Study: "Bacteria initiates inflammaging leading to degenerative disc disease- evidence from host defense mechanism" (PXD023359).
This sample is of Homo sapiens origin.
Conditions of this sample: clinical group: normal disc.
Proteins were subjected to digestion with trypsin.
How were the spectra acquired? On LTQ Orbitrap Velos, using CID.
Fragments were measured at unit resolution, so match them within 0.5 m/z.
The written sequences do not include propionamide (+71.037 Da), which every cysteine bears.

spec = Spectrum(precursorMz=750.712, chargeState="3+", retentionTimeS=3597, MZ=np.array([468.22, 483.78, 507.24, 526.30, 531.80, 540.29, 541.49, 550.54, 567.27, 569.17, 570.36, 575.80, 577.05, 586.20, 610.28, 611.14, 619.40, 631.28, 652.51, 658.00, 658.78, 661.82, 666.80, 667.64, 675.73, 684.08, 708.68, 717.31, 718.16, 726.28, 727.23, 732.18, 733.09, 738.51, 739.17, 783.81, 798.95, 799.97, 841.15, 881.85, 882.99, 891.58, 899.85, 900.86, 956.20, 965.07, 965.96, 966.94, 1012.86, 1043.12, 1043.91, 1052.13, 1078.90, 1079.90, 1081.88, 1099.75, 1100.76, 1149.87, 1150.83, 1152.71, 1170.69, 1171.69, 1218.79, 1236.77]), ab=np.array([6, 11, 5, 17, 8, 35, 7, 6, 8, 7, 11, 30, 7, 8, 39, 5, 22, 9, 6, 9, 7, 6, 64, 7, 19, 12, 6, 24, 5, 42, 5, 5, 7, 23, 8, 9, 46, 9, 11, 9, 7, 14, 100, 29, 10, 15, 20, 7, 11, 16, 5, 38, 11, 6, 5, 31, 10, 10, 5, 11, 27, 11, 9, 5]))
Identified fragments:
y3: 468.22
b8++: 483.78
y8++: 507.24
b9++: 540.29
y4: 569.17
b10++: 575.80
y10++: 586.20
b11-H2O++: 610.28
b11++: 619.40
b12-H2O++: 666.80
b12++: 675.73
y5: 684.08
b13++: 726.28
b6: 738.51
b14++: 783.81
y6: 798.95
y6 M+1: 799.97
b17++: 965.96
b18++: 1052.13
Leading candidate: VIHLQFNNIASITDDTFCK
Assignment confidence: almost certain, 99%
Alternatives: none close
Calculated monoisotopic mass: 2249.1151 Da; Matched intensity: 45%; Cleavages seen: 12 of 18; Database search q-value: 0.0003; Protein match: Mimecan (OGN, P20774); Precursor neutral mass: 2249.114 Da; Residues the ladder does not order: V1-F6